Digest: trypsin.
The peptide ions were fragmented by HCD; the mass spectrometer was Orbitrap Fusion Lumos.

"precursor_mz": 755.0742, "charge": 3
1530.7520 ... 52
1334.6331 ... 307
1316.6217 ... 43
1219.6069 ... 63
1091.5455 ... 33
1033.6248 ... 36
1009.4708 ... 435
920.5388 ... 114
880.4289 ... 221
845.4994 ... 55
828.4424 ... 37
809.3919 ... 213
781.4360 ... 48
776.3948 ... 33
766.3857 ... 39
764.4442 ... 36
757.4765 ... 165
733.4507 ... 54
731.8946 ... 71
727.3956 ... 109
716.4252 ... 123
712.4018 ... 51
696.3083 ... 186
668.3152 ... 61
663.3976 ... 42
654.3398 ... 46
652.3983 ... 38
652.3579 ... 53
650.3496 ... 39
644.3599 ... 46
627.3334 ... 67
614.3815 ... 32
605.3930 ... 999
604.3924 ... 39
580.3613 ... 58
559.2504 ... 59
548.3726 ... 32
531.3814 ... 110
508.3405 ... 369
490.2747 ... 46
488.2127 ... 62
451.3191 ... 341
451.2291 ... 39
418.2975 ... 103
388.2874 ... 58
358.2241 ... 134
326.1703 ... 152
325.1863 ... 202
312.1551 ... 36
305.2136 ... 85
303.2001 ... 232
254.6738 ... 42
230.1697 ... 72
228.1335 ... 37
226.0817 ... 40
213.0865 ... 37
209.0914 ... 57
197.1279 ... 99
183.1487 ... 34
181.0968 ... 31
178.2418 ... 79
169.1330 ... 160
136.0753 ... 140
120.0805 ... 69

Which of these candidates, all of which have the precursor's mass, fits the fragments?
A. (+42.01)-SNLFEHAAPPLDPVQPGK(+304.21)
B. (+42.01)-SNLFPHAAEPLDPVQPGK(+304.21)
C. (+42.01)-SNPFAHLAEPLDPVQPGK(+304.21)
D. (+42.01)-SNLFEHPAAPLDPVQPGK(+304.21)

C = (+42.01)-SNPFAHLAEPLDPVQPGK(+304.21). b and y ions matched to peaks: 10 for A, 12 for B, 15 for C and 11 for D.

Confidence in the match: very strong, 99%
Peaks accounted for: {"120.0805": "imm F", "169.1330": "internal PV-28", "197.1279": "internal PV", "213.0865": "internal DP", "226.0817": "b2-18", "228.1335": "internal VQ", "254.6738": "y2^2", "303.2001": "y3^2", "305.2136": "tag ion", "312.1551": "internal DPV", "325.1863": "internal PVQ", "326.1703": "internal PLD", "451.2291": "internal HLAE", "451.3191": "y1", "488.2127": "b4", "508.3405": "y2", "559.2504": "b5", "605.3930": "y3", "650.3496": "internal PLDPVQ", "668.3152": "a6", "696.3083": "b6", "716.4252": "y4-17", "733.4507": "y4", "809.3919": "b7", "880.4289": "b8", "1009.4708": "b9", "1219.6069": "b11", "1316.6217": "b12-18", "1334.6331": "b12", "1530.7520": "b14"}